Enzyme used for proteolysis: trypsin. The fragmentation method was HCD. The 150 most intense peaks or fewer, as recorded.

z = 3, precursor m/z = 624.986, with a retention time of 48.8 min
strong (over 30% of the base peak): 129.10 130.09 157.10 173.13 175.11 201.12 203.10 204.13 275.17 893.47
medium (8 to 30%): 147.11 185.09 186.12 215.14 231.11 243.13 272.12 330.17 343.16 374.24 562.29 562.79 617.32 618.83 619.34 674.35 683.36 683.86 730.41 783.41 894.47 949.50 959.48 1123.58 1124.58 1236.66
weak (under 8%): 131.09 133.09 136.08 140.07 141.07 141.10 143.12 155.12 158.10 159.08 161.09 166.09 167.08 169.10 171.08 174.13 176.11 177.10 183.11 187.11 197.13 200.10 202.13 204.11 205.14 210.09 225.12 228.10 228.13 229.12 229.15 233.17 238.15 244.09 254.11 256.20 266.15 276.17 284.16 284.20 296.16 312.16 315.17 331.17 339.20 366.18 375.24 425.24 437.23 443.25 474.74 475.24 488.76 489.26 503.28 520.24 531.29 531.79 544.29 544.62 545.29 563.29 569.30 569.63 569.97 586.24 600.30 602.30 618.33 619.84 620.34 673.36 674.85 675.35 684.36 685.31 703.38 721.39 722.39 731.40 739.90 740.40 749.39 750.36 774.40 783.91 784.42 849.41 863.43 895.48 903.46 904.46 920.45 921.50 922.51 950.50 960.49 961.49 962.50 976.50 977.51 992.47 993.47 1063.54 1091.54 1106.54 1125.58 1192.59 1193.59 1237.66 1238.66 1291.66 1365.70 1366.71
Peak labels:
m/z 130.09: y1-NH3
m/z 175.11: a2
m/z 173.13: int(SL-CO)
m/z 201.12: int(SL)
m/z 275.17: y3
m/z 204.13: y2
m/z 203.10: b2
m/z 129.10: y1-H2O
m/z 893.47: y8
m/z 617.32: y6
m/z 185.09: b2-H2O
m/z 147.11: y1
m/z 374.24: y4
m/z 894.47: y8 M+1
m/z 186.12: y2-H2O
m/z 730.41: y7
m/z 272.12: b3-H2O
m/z 343.16: int(NEV)
m/z 618.33: y6 M+1
m/z 244.09: int(NE)
m/z 131.09: y1-NH3 M+1
m/z 731.40: y7 M+1
m/z 276.17: y3 M+1
m/z 503.28: y5
m/z 176.11: a2 M+1
m/z 202.13: int(SL) M+1
m/z 187.11: y2-NH3
m/z 136.08: immonium Y
m/z 895.48: y8 M+2
m/z 174.13: int(SL-CO) M+1
m/z 183.11: int(SL-H2O)
m/z 205.14: y2 M+1
m/z 520.24: int(YLNE)
m/z 375.24: y4 M+1
m/z 600.30: y6-NH3
m/z 229.12: int(EV)
m/z 228.13: int(LN)
m/z 204.11: b2 M+1
First choice: TTSLE(cam)LFMYLNEVAGK 0.15 or TTSLELFM(cam)YLNEVAGK 0.10
Measured neutral mass: 1871.936 Da